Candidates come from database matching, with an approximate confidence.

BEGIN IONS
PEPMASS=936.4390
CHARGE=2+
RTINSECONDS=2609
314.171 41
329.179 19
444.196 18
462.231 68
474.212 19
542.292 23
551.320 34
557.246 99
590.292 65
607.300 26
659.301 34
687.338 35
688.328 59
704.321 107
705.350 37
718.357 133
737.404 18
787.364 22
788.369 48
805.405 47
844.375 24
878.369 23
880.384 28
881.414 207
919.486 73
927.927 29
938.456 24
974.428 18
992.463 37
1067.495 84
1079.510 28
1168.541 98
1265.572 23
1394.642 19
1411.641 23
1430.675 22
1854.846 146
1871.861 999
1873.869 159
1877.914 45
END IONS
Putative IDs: {"IAEENFTWYQQWEK": "99%"}
Mods: none
Precursor mass error: +5.8 ppm
Matched intensity: 66%
Cleavages seen: 9 of 13
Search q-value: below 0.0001
Order taken from the database: I1-A2, E4-N5, W12-K14
Ions assigned:
462.231,y3
590.292,y4
718.357,y5
881.414,y6
1067.495,y7
1168.541,y8
844.375,y12^2
314.171,b3
557.246,b5
704.321,b6
1411.641,y10-18
787.364,b7-18
974.428,b8-17
927.927,precursor-17^2
1871.861,precursor
Probably mixed in: AVASMFGESANLQDFER [z=2] - b4 329.179, b9 880.384, y9 1079.510, y11 1265.572

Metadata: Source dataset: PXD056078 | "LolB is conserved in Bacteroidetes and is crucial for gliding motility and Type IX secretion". Source species: Flavobacterium johnsoniae. Enzyme used for proteolysis: trypsin. MS used: timsTOF Pro.